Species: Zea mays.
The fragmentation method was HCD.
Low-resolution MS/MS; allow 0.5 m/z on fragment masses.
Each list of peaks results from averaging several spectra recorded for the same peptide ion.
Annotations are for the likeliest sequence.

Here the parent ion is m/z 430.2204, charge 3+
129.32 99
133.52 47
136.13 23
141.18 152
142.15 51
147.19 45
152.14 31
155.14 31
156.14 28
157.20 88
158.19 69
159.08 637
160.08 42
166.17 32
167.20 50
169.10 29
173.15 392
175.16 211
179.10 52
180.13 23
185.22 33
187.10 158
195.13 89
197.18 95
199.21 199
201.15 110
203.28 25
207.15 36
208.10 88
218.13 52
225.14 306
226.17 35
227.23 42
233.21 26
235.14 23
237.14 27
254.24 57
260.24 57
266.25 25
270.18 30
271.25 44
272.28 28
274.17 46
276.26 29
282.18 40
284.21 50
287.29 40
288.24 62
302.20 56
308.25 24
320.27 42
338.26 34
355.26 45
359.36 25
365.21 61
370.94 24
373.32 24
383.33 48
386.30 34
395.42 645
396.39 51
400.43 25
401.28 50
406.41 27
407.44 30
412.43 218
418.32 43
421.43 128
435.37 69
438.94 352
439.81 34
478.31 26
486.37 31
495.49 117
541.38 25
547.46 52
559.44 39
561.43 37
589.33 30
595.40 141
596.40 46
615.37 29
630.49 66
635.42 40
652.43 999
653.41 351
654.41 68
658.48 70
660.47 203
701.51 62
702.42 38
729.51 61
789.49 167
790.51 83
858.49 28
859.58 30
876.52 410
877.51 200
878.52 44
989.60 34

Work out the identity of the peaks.
175.16 -> y_1 +R; 288.24 -> y_2 +L; 435.37 -> y_3 +F; 595.40 -> y_4 +C(cam); 652.43 -> y_5 +G; 789.49 -> y_6 +H; 395.42 -> y_6 2+; 876.52 -> y_7 +S; 438.94 -> y_7 2+; 989.60 -> y_8 +I; 495.49 -> y_8 2+; 187.10 -> b_2 +DA; 157.20 -> y_1-H2O; 169.10 -> b_2-H2O; 282.18 -> b_3-H2O; 159.08 -> a_2; 596.40 -> y_4 isotope; 653.41 -> y_5 isotope; 790.51 -> y_6 isotope; 877.51 -> y_7 isotope

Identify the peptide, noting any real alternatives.
DAIISHGC(cam)FLR
Reliability: 0.99